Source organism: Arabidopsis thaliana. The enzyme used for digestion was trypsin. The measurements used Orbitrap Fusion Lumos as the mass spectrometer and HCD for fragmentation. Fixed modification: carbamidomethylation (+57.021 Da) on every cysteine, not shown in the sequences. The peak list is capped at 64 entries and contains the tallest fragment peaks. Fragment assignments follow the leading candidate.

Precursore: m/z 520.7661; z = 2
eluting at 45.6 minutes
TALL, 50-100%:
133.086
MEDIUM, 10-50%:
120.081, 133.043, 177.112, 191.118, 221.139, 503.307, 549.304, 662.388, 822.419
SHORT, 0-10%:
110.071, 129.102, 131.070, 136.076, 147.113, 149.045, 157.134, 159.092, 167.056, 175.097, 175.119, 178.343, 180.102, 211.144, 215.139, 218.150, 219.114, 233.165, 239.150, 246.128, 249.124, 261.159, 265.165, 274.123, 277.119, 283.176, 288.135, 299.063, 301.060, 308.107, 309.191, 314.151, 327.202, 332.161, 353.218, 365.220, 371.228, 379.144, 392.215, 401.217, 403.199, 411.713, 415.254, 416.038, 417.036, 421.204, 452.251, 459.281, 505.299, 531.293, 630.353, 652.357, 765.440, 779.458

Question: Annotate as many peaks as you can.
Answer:
147.11,y1
218.15,y2
365.22,y3
452.25,y4
549.30,y5
662.39,y6
822.42,y7
411.71,y7(2+)
219.11,b2
379.14,b3
129.10,y1-H2O
531.29,y5-H2O
403.20,y7-NH3(2+)
191.12,a2
314.15,internal-PSF-H2O
332.16,internal-PSF
120.08,imm. F
133.04,imm. C(cam)

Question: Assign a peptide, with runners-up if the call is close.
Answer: AFCLPSFAK
How sure: confident

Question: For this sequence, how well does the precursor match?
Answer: The calculated m/z is 520.7653, so the error is +1.5 ppm.